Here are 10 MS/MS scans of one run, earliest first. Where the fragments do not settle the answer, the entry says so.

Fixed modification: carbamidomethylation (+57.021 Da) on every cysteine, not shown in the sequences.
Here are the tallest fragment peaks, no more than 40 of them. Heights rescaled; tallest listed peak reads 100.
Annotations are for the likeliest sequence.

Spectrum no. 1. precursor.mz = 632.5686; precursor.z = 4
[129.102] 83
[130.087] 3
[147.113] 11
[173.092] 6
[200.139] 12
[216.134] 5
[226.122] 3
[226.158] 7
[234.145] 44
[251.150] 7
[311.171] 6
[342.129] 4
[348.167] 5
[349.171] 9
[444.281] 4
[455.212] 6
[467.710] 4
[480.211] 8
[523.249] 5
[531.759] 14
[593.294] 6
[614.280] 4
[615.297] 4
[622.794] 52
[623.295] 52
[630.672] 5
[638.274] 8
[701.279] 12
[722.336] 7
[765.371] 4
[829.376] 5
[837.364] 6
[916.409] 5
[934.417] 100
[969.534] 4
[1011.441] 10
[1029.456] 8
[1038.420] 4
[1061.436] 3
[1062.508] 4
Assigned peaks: y1 (147.113), y2 (234.145), y4 (444.281), y9 (969.534), y17³⁺ (630.672), b2 (251.150), b5 (638.274), b20³⁺ (765.371), y1-H2O (129.102), y1-NH3 (130.087), y2-H2O (216.134)
ID: LHEEEPPQNMKPQPGNEKPLSK
Posterior probability: 0.90
Order taken from the database: L1-H2, P6-Q13, P14-K18, P19-L20

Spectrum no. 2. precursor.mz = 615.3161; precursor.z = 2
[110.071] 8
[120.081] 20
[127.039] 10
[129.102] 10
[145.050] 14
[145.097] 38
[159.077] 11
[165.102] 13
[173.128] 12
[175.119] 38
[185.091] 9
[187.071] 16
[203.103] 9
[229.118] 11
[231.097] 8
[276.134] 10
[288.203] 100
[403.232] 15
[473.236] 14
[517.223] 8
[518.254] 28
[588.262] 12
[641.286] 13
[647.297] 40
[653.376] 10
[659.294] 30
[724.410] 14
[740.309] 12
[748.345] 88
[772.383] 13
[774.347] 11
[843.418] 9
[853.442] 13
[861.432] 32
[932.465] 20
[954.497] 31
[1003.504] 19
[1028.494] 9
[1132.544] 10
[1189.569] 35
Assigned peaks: y1 (175.119), y7 (653.376), y8 (724.410), y9 (853.442), y10 (954.497), b2 (276.134), imm F (120.081)
ID: FQTEAAAAAPPR
Posterior probability: 0.90
Order taken from the database: F1-Q2, A6-P11

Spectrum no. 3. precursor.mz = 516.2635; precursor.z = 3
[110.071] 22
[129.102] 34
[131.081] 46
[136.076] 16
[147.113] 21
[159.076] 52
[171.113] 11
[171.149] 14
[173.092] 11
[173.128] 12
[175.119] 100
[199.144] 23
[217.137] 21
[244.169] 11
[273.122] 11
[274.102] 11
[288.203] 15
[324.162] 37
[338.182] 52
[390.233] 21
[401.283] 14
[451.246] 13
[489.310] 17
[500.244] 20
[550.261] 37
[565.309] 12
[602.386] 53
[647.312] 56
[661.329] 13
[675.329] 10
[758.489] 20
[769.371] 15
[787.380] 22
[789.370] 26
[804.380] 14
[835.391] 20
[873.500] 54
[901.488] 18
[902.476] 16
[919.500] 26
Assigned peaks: y1 (175.119), y2 (338.182), y4 (550.261), y5 (647.312), y5²⁺ (324.162), b2 (171.113), b7 (787.380), b7-H2O (769.371), imm Y (136.076)
ID: LGEKEETIPPDYR
Posterior probability: 0.99
Order taken from the database: L1-G2, E3-T7, P10-D11
Likely interfering peptide: SADGVIVSGVK, 2+, precursor 516.29. Ions: y1 (147.113), b2 (159.076), b3 (274.102), y4 (390.233), y6 (602.386), y9 (873.500)

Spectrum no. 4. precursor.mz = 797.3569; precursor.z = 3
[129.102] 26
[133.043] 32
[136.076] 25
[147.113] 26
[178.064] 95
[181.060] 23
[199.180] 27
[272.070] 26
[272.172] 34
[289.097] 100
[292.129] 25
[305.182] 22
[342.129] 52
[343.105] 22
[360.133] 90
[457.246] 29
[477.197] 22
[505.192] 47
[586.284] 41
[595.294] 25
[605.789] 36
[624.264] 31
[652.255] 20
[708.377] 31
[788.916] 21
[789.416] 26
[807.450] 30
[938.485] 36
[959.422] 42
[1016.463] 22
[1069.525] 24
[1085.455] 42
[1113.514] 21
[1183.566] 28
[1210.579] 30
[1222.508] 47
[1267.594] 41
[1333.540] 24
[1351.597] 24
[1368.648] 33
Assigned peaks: y1 (147.113), y3 (305.182), y9 (1085.455), y10 (1222.508), y16²⁺ (959.422), b2 (289.097), b3 (360.133), y1-H2O (129.102), y11-NH3 (1333.540), b2-NH3 (272.070), b3-NH3 (343.105), a1 (133.043), internal GAY (292.129), imm Y (136.076)
ID: CQAIGAYYIQHTCFQDESAK
Posterior probability: 0.90
Order taken from the database: C1-Q2, G5-Q10, T12-E17, S18-A19
Likely interfering peptide: LINANMMVLGHEPR, 2+, precursor 797.91. Ions: y2 (272.172), y5 (595.294), y6 (708.377), y7 (807.450), y8 (938.485), y9 (1069.525), y10 (1183.566), y12 (1368.648)

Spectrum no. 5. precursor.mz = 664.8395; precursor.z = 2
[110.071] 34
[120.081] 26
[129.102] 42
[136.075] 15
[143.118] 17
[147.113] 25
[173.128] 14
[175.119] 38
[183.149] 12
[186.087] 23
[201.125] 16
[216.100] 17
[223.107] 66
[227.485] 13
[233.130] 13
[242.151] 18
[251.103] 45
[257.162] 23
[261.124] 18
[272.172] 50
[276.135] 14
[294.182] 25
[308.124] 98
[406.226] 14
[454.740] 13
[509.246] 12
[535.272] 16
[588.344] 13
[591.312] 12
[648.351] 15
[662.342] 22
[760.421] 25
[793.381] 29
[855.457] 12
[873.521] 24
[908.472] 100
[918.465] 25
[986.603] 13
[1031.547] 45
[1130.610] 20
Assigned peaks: y1 (147.113), y4 (406.226), y5 (535.272), y6 (648.351), y8 (908.472), y8²⁺ (454.740), b2 (251.103), b3 (308.124), y1-H2O (129.102), y2-NH3 (201.125), a2 (223.107), imm Y (136.075)
ID: SYGIPYIETSAK
Posterior probability: 0.99
Order taken from the database: S1-Y2, P5-Y6, T9-A11

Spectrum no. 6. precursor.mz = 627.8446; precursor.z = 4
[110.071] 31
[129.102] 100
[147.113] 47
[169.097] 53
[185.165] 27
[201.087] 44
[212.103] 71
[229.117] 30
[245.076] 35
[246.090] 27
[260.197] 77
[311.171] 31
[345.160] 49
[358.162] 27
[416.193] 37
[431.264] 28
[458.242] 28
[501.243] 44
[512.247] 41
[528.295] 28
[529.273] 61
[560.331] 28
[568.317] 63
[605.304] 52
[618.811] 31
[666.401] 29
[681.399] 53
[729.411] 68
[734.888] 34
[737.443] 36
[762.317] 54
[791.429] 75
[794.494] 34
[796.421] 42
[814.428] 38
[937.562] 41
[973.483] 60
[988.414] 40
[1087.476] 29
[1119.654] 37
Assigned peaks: y1 (147.113), y2 (260.197), y7 (729.411), y15²⁺ (791.429), b8 (814.428), y1-H2O (129.102), b8-H2O (796.421)
ID: VKGEVDVSLPNVEGDLKGPSLDIK
Posterior probability: 0.60
Not ruled out: anything else (confidence 0.40)
Likely interfering peptide: KWDTCAPEVILHAVGGK, 3+, precursor 627.66. Ions: y5 (431.264), y6 (568.317), y8 (794.494), b8 (988.414), y11 (1119.654)

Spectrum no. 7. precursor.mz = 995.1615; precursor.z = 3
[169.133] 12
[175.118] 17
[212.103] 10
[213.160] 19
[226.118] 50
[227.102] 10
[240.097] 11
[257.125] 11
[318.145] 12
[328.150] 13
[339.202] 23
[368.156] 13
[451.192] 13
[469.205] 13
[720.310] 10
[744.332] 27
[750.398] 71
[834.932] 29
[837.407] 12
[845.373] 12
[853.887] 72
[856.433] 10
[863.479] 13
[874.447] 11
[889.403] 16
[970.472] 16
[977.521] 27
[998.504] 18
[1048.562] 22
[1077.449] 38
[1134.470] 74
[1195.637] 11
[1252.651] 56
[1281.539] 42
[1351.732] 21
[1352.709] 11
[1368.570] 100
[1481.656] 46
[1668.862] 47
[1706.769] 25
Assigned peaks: y1 (175.118), y6 (750.398), y7 (863.479), y8 (977.521), y9 (1048.562), y10 (1195.637), y11 (1252.651), y12 (1351.732), y15 (1668.862), y15²⁺ (834.932), y18²⁺ (998.504), b2 (257.125), b7 (874.447), b2-NH3 (240.097), b3-NH3 (368.156), b4-NH3 (469.205), b6-NH3 (744.332), b7-H2O (856.433), b8-H2O (970.472), internal NP (212.103), internal PE (227.102), internal PGY (318.145), internal PET (328.150)
ID: QQQTQFINPETPGYVGFANLPNQVHR
Posterior probability: 0.90
Order taken from the database: Q3-I7, P9-T11, P12-Y14, P21-H25
Likely interfering peptide: VLAPQISFGPEMASEEER, 2+, precursor 995.49. Ions: b2 (213.160), y6 (720.310), y9 (1077.449), y10 (1134.470), y11 (1281.539), y12 (1368.570), y13 (1481.656), y15 (1706.769)

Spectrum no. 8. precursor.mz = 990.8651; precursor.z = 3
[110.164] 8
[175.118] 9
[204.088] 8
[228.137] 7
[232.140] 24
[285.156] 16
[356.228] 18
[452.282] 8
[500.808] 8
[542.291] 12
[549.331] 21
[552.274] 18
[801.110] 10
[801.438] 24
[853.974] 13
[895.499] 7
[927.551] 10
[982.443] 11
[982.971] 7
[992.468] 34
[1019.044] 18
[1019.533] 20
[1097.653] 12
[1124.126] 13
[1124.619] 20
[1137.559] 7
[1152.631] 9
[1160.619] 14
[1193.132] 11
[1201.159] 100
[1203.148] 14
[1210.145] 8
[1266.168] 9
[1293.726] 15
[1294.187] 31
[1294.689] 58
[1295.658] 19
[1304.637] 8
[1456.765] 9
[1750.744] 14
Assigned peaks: y1 (175.118), y8²⁺ (452.282), y9²⁺ (500.808), y10 (1097.653), y10²⁺ (549.331), y22²⁺ (1019.044), y24²⁺ (1124.126), y25²⁺ (1152.631), y26²⁺ (1201.159), y28²⁺ (1294.187), b3 (228.137), b4 (285.156), b7-H2O (552.274), y24²⁺ isotope (1124.619), y28²⁺ isotope (1294.689)
ID: GGLGVGEPGPLGGGGAGGPQMGLPPPPPALRPR
Posterior probability: 0.90
Order taken from the database: G1-L3, G6-E7, P10-L11, G12-L23, P26-P32

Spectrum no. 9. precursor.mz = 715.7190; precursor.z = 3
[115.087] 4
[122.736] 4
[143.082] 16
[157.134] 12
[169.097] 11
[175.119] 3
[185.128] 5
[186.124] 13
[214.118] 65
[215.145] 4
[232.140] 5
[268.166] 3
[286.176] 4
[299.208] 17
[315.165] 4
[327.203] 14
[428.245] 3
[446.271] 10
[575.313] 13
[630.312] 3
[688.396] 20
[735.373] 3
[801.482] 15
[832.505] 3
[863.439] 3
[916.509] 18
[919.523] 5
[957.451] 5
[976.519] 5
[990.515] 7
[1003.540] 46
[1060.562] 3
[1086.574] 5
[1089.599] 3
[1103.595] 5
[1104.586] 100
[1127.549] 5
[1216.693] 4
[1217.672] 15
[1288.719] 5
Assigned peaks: y8 (832.505), y9 (919.523), b2 (186.124), b3 (315.165), b9 (957.451), b11 (1127.549), b2-NH3 (169.097)
ID: KGEPISTEDLGVSGALTVLMK
Posterior probability: 0.90
Order taken from the database: K1-G2, P4-D9, L10-G11, G14-K21

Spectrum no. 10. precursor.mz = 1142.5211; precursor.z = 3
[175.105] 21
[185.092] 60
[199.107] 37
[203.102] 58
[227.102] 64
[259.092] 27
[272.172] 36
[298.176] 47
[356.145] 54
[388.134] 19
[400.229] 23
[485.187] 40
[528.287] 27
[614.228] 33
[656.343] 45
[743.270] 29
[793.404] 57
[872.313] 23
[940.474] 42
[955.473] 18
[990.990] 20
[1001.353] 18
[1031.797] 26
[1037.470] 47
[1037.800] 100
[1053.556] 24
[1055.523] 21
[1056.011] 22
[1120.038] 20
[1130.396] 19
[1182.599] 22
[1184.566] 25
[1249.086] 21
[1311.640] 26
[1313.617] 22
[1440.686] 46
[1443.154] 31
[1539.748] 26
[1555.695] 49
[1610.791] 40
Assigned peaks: y2 (272.172), y4 (400.229), y5 (528.287), y6 (656.343), y7 (793.404), y8 (940.474), y9 (1053.556), y10 (1182.599), y11 (1311.640), y12 (1440.686), y13 (1539.748), y14 (1610.791), y17²⁺ (955.473), y18²⁺ (990.990), y20²⁺ (1120.038), y22²⁺ (1249.086), y27²⁺ (1555.695), b2 (203.102), b2-H2O (185.092), b3-H2O (298.176), a2 (175.105), internal PE-CO (199.107), internal PE (227.102), internal EE (259.092), internal PEE (356.145), internal EEE (388.134), internal PEEE (485.187), internal PEEEE (614.228), internal PEEEEE (743.270)
ID: TTIPEEEEEEEEAAEVAVEEELFHQQGAPR
Posterior probability: 0.99
Order taken from the database: P4-E8, A14-V16, G27-A28, P29-R30

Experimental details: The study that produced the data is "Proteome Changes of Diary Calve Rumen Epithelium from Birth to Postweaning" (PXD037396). The sample comes from Bos taurus. Sample conditions: strain: Holstein; material: rumen epithelium. Protease for the digest: trypsin. MS instrument: Q Exactive HF | fragmentation: HCD.